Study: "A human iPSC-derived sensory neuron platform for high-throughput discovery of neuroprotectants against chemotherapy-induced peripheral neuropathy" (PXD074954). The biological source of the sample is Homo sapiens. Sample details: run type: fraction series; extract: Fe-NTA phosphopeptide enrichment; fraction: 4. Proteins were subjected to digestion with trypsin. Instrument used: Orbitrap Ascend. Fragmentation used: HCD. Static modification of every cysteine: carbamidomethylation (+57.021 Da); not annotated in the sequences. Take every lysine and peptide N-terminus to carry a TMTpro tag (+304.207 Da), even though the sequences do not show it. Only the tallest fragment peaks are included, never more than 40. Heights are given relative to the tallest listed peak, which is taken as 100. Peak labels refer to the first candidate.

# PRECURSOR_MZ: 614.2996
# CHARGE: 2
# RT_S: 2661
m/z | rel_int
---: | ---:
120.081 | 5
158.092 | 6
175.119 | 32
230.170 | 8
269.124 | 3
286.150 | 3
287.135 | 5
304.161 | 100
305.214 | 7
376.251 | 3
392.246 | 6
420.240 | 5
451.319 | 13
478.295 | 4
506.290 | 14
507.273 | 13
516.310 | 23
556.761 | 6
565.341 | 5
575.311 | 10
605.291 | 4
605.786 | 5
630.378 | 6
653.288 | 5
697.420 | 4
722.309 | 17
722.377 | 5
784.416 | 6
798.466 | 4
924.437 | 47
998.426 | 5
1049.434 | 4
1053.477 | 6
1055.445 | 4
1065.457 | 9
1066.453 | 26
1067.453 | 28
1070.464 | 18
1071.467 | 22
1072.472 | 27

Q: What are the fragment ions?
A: y1 (175.119), y2 (304.161), y5 (653.288), y6 (722.309), b1 (392.246), b2 (506.290), b3 (575.311), b4 (722.377), b6 (924.437), b7 (1053.477), y1-NH3 (158.092), y2-H2O (286.150), y2-NH3 (287.135), a2 (478.295), parent-H2O²⁺ (605.291), parent-NH3²⁺ (605.786), immonium F (120.081), tag ion (305.214)

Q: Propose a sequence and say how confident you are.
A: SNS[Dehydrated]FSDER
Certainty: 0.90